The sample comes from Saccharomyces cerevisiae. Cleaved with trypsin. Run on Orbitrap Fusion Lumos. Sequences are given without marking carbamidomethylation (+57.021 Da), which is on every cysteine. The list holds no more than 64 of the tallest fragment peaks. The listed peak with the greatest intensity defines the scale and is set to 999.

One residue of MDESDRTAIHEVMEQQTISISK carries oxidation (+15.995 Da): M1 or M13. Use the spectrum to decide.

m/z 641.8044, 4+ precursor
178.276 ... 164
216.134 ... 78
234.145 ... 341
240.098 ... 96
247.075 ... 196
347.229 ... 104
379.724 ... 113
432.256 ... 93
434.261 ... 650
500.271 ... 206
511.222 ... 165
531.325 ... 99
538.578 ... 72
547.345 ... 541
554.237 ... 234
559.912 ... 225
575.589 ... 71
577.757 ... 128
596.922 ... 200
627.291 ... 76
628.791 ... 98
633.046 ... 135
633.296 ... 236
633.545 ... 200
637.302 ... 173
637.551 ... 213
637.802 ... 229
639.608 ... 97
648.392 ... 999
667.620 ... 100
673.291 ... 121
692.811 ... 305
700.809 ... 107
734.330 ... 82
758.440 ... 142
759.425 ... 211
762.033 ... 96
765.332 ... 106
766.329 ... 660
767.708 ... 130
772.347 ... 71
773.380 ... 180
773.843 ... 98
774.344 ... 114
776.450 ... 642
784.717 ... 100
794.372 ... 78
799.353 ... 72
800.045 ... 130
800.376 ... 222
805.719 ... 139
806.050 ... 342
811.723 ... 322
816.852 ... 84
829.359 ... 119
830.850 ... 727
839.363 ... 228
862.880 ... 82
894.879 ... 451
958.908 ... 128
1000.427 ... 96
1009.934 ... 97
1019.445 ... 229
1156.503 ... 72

site: M13 | peptide: MDESDRTAIHEVM(ox)EQQTISISK. The signal assigned to b12++ at 692.811, y21+++ at 811.723 and b9+ at 1019.445 is compatible with M13 and not with M1.

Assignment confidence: 99%
Annotation:
216.134  y2-H2O+
234.145  y2+
247.075  b2+
347.229  y3+
379.724  y7-H2O++
434.261  y4+
511.222  b13+++
547.345  y5+
554.237  b14+++
596.922  b15+++
637.302  p-H2O++++
637.551  p-NH3++++
637.802  p-NH3++++ isotope
639.608  b16+++
648.392  y6+
673.291  b17+++
692.811  b12++
758.440  y7-H2O+
759.425  y7-NH3+
766.329  b13++
773.380  y13++
776.450  y7+
811.723  y21+++
830.850  b14++
894.879  b15++
958.908  b16++
1000.427  b17-H2O++
1019.445  b9+
1156.503  b10+